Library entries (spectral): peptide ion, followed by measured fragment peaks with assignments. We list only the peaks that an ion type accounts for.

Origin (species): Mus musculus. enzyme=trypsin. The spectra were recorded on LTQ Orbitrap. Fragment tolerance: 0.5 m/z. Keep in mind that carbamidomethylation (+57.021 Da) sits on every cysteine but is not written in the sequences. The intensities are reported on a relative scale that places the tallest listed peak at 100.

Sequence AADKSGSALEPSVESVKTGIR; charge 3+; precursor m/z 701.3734
-----
345.3	6 y(3)
386.2	5 b(4)
446.4	17 y(4)
473.3	10 b(5)
530.4	6 b(6)
574.5	20 y(5)
575.5	7 y(5) iso1
587.0	100 y(11)(2+)
599.4	5 b(7)-H2O
616.1	30 y(18)(3+)
642.7	25 y(12)-H2O(2+)
651.7	16 y(12)(2+)
654.4	34 y(19)(3+)
673.6	12 y(6)
688.5	12 b(8)
760.6	19 y(7)
761.7	11 y(7) iso1
801.5	12 b(9)
850.2	18 y(17)-H2O(2+)
889.7	22 y(8)
890.6	11 y(8) iso1
912.5	7 b(10)-H2O
913.5	5 b(10)-H2O iso1
930.6	42 b(10)
931.6	20 b(10) iso1
988.7	6 y(9)
1075.8	5 y(10)
1172.8	30 y(11)
1173.7	26 y(11) iso1
-----
Chance of being right: 0.99

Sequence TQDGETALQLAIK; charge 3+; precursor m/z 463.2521
-----
260.1	20 y(2)
331.1	20 y(3)
343.3	100 y(6)(2+)
378.8	32 y(7)(2+)
402.2	15 b(4)
408.8	19 b(8)(2+)
444.3	82 y(4)
529.3	25 b(10)(2+)
565.2	52 b(11)(2+)
572.4	55 y(5)
621.3	30 b(12)(2+)
632.3	17 b(6)
685.4	58 y(6)
686.5	21 y(6) iso1
703.3	41 b(7)
756.5	12 y(7)
-----
Chance of being right: 0.99